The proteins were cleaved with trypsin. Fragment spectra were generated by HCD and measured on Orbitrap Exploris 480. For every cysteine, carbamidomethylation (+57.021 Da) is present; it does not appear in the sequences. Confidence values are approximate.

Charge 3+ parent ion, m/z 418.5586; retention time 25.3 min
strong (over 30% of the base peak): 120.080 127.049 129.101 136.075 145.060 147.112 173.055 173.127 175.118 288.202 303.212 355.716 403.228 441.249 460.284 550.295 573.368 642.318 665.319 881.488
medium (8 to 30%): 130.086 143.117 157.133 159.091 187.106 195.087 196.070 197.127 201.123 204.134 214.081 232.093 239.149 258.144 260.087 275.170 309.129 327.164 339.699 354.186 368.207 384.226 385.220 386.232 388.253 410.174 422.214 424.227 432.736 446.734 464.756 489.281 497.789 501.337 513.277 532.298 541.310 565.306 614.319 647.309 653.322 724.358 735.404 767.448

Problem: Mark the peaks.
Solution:
y1 +R	175.118
y4 +ALT	460.284
y5 +I	573.368
y6(2+) +H	355.716
y7 +G	767.448
y7(2+)	384.226
y8 +N	881.488
y8(2+)	441.249
y9(2+) +I	497.789
y10(2+) +S	541.310
b2 +DG	173.055
b3 +S	260.087
y8-17(2+)	432.736
y9-17(2+)	489.281
y10-18(2+)	532.298
a2	145.060
a3	232.093
GSI internal	258.144
NGH internal	309.129
INGH internal	422.214

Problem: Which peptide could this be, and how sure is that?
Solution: DGSINGHIALTR
How sure: 0.99

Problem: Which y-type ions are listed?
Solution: y1, y4, y5, y6, y7, y8, y9 and y10.

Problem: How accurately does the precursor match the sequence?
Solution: From the calculated m/z, 418.5581, an error of +1.3 ppm follows.

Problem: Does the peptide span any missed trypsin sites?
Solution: Missed cleavages: none.

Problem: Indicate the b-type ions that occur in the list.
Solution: b2 and b3.